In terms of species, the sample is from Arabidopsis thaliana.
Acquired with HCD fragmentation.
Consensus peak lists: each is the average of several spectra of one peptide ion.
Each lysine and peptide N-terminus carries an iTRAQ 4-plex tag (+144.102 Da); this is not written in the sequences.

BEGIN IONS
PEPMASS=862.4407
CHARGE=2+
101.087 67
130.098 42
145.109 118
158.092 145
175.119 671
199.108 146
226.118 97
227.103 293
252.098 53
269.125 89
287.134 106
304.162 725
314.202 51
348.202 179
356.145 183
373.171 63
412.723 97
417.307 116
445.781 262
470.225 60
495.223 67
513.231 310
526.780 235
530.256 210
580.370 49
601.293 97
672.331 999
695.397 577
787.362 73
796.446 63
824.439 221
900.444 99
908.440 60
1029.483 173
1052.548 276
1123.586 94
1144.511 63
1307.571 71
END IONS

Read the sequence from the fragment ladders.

Converting the precursor at m/z 862.4407 (2+) to neutral mass gives 1722.867 Da.

y ladder, read from the C-terminal end, beginning with water plus a proton (19.018):
y1 175.119: +156.101 = R
y2 304.162: +129.043 = E
y4 530.256: +226.094 = a gap that could be E + P
y5 601.293: +71.037 = A
y6 672.331: +71.038 = A
y7 787.362: +115.031 = D
y8 900.444: +113.082 = L/I
y9 1029.483: +129.039 = E
y10 1144.511: +115.028 = D
y11 1307.571: +163.060 = Y
From the last y ion to the whole peptide (MH+): 416.30 = K(+144.10) with the terminal +144.10

b-ion series, N-terminus onward, starting at 1.007 (a proton):
b1 417.307: +416.300 = K(+144.10) with the terminal +144.10
b2 580.370: +163.063 = Y
b3 695.397: +115.027 = D
b4 824.439: +129.042 = E
b6 1052.548: +228.109 = a gap that could be D + L/I, or E + V, or M + P
b7 1123.586: +71.038 = A

Reading, N- to C-terminus: KYDELDAA(226.094 Da)ER (unresolved stretches are given as masses). Mass does not tell L from I, so L stands for either.

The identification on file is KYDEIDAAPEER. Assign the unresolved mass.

226.094 = PE (calculated 226.095)
Total: 1722.867 Da calculated, 1722.867 Da from the precursor.

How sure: 99%
Assignments: 175.119 -> y_1, 304.162 -> y_2, 530.256 -> y_4, 601.293 -> y_5, 672.331 -> y_6, 787.362 -> y_7, 900.444 -> y_8, 1029.483 -> y_9, 1144.511 -> y_10, 1307.571 -> y_11, 417.307 -> b_1, 580.370 -> b_2, 695.397 -> b_3, 824.439 -> b_4, 1052.548 -> b_6, 526.780 -> b_6++, 1123.586 -> b_7, 158.092 -> y_1-NH3, 287.134 -> y_2-NH3, 513.231 -> y_4-NH3, 796.446 -> a_4, 199.108 -> int PE-CO, 227.103 -> int PE, 356.145 -> int PEE, 145.109 -> tag ion